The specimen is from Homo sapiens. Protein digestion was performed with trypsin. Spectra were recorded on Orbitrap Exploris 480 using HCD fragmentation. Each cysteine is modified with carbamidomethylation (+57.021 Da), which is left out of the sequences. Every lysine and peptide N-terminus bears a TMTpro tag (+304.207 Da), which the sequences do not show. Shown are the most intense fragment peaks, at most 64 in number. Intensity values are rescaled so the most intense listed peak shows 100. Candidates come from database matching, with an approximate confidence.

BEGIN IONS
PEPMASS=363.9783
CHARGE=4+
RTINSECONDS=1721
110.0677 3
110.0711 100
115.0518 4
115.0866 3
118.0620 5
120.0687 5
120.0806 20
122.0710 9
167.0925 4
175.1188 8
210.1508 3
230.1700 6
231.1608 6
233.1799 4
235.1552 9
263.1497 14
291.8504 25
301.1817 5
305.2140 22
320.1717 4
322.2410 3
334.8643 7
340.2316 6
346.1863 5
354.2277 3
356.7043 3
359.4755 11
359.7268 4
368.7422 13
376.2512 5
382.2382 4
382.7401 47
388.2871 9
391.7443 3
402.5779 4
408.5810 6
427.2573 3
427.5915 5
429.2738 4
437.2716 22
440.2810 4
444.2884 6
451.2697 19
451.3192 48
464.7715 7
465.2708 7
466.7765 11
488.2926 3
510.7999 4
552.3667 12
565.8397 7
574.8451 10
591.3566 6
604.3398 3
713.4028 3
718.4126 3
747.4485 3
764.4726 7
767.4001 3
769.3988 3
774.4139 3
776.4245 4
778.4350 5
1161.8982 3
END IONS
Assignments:
- 451.3192: y(1) +K
- 552.3667: y(2) +T
- 231.1608: b(1)^2 +R
- 354.2277: b(3)^2 +FV
- 764.4726: b(4) +G
- 382.7401: b(4)^2
- 451.2697: b(5)^2 +H
- 301.1817: b(5)^3
- 334.8643: b(6)^3 +T
- 591.3566: b(2)-17
- 747.4485: b(4)-17
- 359.4755: prec-18^4
- 110.0711: imm H
- 120.0806: imm F
- 305.2140: intact tag
- 359.7268: prec-18^4 isotope
Leading candidate: RFVGHTK
Conf.: probable, 95%
Molecular formula: C54[13C]14H111N15[15N]4O15; Intensity explained: 52%; Backbone bonds with an ion: 5 of 6; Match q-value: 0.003; Protein's organism: Homo sapiens; Neutral mass: 1451.884 Da